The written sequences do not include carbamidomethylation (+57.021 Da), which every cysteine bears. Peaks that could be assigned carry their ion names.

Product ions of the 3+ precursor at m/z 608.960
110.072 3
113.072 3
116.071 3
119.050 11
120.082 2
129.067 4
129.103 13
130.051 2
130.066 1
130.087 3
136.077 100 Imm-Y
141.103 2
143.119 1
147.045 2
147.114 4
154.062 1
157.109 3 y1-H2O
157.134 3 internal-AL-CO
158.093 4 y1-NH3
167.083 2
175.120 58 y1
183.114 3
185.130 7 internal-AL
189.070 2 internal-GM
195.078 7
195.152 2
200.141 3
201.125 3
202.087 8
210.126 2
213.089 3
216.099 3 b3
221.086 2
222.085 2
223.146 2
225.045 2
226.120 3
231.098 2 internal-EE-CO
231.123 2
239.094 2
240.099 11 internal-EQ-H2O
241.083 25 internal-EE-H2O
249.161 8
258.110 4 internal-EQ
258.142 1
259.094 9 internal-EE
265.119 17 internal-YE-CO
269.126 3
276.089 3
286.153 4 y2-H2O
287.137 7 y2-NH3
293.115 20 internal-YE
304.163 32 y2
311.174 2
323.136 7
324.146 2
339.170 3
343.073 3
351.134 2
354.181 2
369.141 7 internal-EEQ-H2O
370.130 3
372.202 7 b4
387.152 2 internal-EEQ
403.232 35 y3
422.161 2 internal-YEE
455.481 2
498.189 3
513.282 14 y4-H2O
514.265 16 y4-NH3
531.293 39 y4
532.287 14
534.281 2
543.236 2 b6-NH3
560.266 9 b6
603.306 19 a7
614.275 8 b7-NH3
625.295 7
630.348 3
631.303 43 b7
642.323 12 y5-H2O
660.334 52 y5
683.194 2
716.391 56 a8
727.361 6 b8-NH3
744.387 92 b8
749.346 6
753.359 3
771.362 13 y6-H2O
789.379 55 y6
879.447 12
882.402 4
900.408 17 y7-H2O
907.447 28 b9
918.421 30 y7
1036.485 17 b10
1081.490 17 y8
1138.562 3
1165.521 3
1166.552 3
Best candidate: GSARGMALYEEEQVER [0.99]
Molecular formula: C75H121N23O28S | Calculated mass: 1823.8472 Da | Bond coverage: 12 of 15 | From protein: Rabphilin-3A (RPH3A, Q9Y2J0) | Neutral mass: 1823.858 Da

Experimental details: The analysed material came from Homo sapiens. Fragmentation mode: HCD.